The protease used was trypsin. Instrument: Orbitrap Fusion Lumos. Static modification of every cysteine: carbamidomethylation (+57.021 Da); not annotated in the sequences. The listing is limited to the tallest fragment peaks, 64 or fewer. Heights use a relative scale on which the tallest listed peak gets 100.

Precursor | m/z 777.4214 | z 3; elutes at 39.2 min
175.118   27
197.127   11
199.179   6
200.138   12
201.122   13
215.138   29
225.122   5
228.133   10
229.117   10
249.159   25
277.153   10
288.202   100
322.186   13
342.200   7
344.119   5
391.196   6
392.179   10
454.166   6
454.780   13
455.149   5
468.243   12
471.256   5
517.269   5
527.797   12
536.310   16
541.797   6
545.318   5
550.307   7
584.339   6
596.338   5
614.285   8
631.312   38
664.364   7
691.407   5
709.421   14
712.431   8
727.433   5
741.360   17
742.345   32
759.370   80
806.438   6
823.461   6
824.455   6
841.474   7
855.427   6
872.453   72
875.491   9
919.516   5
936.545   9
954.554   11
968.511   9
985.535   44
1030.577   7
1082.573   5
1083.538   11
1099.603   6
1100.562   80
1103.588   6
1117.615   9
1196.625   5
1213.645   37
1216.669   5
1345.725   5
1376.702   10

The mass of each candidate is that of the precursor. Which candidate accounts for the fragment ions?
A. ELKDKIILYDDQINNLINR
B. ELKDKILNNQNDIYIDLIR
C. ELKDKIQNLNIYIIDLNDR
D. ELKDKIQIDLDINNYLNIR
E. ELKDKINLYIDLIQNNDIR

Option E: ELKDKINLYIDLIQNNDIR.

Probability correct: 99%
Interpreted peaks: y1 +R 175.12, y2 +I 288.20, y4 +ND 517.27, y5 +N 631.31, y6 +Q 759.37, y7 +I 872.45, y8 +L 985.54, y9 +D 1100.56, y10 +I 1213.65, y11 +Y 1376.70, b6 727.43, b7 +N 841.47, b8 +L 954.55, b9 +Y 1117.62, b11 +ID 1345.73, y5-17 614.29, y6-18 741.36, y6-17 742.35, y7-17 855.43, y8-17 968.51, y9-17 1083.54, y10-17 1196.63, b2-18 225.12, b4-18 468.24, b5-18 596.34, b6-18 709.42, b7-18 823.46, b8-18 936.55, b9-18 1099.60, b9-18^2 550.31, b11-18^2 664.36, a2 215.14, internal-IN-28 200.14, internal-ID-28 201.12, internal-IN 228.13, internal-ID 229.12, internal-LY-28 249.16, internal-LY 277.15, internal-IDL 342.20, internal-NND 344.12, internal-NLY 391.20, internal-YID 392.18, internal-DKIN 471.26